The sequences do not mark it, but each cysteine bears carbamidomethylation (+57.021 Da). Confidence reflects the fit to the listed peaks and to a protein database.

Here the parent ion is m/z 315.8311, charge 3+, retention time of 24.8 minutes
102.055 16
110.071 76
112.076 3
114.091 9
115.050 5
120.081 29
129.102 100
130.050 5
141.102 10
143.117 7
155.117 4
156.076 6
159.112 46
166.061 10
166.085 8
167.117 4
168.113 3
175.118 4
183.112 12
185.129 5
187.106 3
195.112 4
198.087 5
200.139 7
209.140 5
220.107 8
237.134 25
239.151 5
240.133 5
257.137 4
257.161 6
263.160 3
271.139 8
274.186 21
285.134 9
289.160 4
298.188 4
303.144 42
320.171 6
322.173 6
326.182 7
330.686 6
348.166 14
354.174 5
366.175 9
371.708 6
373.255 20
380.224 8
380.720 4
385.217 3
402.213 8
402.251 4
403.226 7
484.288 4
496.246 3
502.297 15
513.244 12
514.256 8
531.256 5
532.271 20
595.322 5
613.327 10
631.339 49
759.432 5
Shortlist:
* AKGGTEVHF, 99%
Modifications: none; Elemental formula: C42H64N12O13; Backbone bonds with an ion: 6 of 8; Termini: one end was not made by the enzyme
Interpreted peaks: 102.055 = imm(E) | 110.071 = imm(H) | 120.081 = b3-H2O++ | 166.085 = y1 | 183.112 = b2-NH3 | 200.139 = b2 | 239.151 = b3-H2O | 240.133 = b3-NH3 | 257.161 = b3 | 285.134 = y2-H2O | 303.144 = y2 | 322.173 = b7++ | 348.166 = internal EVH-H2O | 366.175 = internal EVH | 402.213 = y3 | 513.244 = y4-H2O | 531.256 = y4

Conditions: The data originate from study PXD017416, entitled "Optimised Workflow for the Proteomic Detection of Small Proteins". The sample was obtained from Bacillus subtilis subsp. subtilis str. 168. The sample: strain: 168 trp+; material: cells (intracellular proteins); extract: Lys-C digest; method: Q Exactive, HCD. MS/MS fragmentation: HCD.